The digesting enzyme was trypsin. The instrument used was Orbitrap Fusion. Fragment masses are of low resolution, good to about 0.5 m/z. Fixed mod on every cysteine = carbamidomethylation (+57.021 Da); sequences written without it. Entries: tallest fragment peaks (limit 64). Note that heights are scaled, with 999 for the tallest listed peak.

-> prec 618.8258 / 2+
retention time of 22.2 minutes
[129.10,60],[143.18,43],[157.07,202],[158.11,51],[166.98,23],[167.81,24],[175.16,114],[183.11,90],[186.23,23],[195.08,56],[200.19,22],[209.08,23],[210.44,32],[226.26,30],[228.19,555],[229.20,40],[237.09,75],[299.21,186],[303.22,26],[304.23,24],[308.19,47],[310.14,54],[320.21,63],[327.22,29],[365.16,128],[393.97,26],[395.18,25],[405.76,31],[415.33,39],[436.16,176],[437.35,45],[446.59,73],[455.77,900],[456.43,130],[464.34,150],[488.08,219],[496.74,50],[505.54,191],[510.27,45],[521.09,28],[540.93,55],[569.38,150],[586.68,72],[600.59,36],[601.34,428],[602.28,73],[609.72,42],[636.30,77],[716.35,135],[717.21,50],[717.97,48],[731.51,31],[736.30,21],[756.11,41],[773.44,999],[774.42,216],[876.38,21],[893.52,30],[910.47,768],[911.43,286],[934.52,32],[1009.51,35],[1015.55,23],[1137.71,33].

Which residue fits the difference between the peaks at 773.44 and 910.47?
The peaks are 137.03 apart, matching histidine (H) with residue mass 137.06.

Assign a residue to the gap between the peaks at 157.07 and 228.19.
It works out to 71.12, which fits alanine (A) (residue mass 71.04).

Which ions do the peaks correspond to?
175.16  y1
303.22  y3
601.34  y6
716.35  y7
773.44  y8
910.47  y9
455.77  y9^2+
1009.51  y10
505.54  y10^2+
540.93  y11^2+
1137.71  y12
569.38  y12^2+
157.07  b2
228.19  b3
327.22  b4
464.34  b5
636.30  b7
934.52  b10
893.52  y9-NH3
731.51  b8-H2O
129.10  a2
200.19  a3
299.21  a4
436.16  a5
602.28  y6 M+1
717.21  y7 M+1
774.42  y8 M+1
911.43  y9 M+1

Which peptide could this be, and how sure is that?
  VGAVHGDLGQGAR	99%

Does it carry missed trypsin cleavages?
There are none.

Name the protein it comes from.
RNA helicase (rhlE, I7G5C3), residues 296 to 308; the same sequence is also encoded elsewhere (other genes: 1).

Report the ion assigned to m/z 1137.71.
Peak at m/z 1137.71, assigned y12: the last 12 residues (GAVHGDLGQGAR), charge 1+.